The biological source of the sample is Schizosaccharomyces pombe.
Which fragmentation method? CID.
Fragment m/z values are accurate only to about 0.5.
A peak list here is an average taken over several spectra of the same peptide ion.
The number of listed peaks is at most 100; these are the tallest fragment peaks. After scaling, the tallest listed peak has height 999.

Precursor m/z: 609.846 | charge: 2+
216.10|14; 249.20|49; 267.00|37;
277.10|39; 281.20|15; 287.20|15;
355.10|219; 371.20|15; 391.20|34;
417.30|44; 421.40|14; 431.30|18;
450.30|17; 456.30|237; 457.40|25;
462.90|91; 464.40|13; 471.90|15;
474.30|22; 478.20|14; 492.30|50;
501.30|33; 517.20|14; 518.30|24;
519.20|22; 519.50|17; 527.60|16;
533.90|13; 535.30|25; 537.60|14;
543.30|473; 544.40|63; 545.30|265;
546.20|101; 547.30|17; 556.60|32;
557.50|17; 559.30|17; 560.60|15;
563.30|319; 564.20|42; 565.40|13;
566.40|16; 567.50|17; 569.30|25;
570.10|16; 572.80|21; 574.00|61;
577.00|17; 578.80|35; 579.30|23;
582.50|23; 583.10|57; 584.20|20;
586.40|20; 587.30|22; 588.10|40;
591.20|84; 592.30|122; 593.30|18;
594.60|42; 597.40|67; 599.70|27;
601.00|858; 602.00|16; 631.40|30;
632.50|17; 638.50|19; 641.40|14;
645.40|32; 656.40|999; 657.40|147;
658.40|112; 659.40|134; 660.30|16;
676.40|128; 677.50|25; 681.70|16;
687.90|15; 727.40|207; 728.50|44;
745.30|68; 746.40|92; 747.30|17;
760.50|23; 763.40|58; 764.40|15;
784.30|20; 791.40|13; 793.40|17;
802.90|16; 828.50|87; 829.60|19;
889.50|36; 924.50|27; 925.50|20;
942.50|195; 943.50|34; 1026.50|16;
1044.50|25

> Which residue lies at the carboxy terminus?
R (arginine).

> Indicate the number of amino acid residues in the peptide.
11 residues long.

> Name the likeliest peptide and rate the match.
YLNTALSPLAR
Est. probability: 99%

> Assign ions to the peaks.
249.20: a2
277.10: b2
391.20: b3
456.30: y4
457.40: y4 isotope
462.90: y9-H2O(2+)
474.30: b4-H2O
492.30: b4
535.30: a5
543.30: y5
544.40: y5 isotope
545.30: b5-H2O
546.20: b5-H2O isotope
563.30: b5
564.20: b5 isotope
601.00: precursor-H2O(2+)
656.40: y6
657.40: y6 isotope
659.40: b6-NH3
660.30: b6-NH3 isotope
676.40: b6
677.50: b6 isotope
727.40: y7
728.50: y7 isotope
745.30: b7-H2O
746.40: b7-NH3
747.30: b7-NH3 isotope
763.40: b7
764.40: b7 isotope
828.50: y8
829.60: y8 isotope
924.50: y9-H2O
942.50: y9
943.50: y9 isotope
1044.50: b10

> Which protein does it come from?
DNA topoisomerase 2 (top2, P08096), residues 835 to 845.

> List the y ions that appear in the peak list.
y4, y5, y6, y7, y8 and y9.

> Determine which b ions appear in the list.
b2, b3, b4, b5, b6, b7 and b10.